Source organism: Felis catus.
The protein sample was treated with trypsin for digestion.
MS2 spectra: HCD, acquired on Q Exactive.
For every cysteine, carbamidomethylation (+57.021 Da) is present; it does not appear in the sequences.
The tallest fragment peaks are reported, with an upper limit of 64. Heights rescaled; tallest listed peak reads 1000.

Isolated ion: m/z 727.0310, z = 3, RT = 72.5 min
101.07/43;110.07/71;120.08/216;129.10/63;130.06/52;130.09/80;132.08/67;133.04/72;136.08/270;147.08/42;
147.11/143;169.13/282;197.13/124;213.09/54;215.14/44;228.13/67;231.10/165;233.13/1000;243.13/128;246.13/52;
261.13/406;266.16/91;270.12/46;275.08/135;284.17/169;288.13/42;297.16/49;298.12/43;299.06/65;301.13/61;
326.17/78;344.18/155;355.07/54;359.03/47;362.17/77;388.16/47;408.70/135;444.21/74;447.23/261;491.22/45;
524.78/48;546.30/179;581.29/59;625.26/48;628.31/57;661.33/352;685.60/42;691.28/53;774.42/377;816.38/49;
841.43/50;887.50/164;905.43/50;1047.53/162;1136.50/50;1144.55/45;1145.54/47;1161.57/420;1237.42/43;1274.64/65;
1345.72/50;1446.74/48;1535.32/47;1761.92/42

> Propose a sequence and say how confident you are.
- M[Oxidation]LTELETAINCLIDVYHK - confident

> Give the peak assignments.
mz,ion
233.13,a2
1161.57,y9
261.13,b2
774.42,y6
661.33,y5
136.08,imm. Y
447.23,y3
546.30,y4
284.17,y2
231.10,int(TE)
887.50,y7
1047.53,y8
344.18,int(LTE)
147.11,y1
275.08,int(NC)
243.13,int(EL)
197.13,b2-CH4SO
266.16,y2-H2O
130.09,y1-NH3
326.17,int(LTE-H2O)
362.17,b3
133.04,imm. C(cam)
110.07,imm. H
228.13,int(IN)
1274.64,y10
129.10,y1-H2O
301.13,int(YH)
581.29,y9 2+
213.09,int(TE-H2O)
841.43,b8-CH4SO
905.43,b8
816.38,b7-H2O
1446.74,y12
388.16,int(INC)
1144.55,y9-NH3
491.22,b4
215.14,int(LT)

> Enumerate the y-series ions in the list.
y1, y2, y3, y4, y5, y6, y7, y8, y9, y10 and y12.

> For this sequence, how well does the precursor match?
Expected m/z 727.0306; deviation +0.5 ppm.